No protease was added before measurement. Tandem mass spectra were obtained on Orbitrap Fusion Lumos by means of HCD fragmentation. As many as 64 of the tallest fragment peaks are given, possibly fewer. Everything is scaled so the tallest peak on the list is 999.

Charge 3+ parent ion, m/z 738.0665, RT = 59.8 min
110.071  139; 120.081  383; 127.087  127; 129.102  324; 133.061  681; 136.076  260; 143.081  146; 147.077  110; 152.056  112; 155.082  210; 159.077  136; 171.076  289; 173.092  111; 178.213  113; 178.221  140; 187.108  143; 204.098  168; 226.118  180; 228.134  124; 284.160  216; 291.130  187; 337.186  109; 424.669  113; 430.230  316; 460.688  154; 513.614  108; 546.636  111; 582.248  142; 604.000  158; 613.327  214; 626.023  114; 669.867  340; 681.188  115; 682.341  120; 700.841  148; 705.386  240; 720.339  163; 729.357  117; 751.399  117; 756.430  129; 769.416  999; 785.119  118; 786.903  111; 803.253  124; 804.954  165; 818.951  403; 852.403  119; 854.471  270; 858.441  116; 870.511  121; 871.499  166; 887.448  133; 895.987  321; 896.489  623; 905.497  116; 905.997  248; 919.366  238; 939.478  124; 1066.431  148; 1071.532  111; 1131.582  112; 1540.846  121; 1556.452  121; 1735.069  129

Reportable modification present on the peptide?
No.

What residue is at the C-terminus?
Asparagine, i.e. N.

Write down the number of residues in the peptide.
The peptide is 21 residues long.

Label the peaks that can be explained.
b14(2+) (769.416); y1 (133.061); b17-NH3(2+) (896.489); b15(2+) (818.951); b2-H2O(2+) (120.081); b12(2+) (669.867); b17-H2O(2+) (895.987); b16(2+) (854.471); b13(2+) (705.386); b11(2+) (613.327); int(AT-H2O) (155.082); y3 (291.130); y2 (204.098); int(SA) (159.077); b4-NH3(2+) (228.134); b8 (870.511); int(AT) (173.092)

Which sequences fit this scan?
KQSKPVTTPEEIAQVATISAN
Est. probability: 0.99

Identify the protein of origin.
60 kDa heat shock protein, mitochondrial (HSPD1, P10809), residues 157 to 177.

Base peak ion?
m/z 769.416 = b14(2+); the first 14 residues (KQSKPVTTPEEIAQ), charge 2+.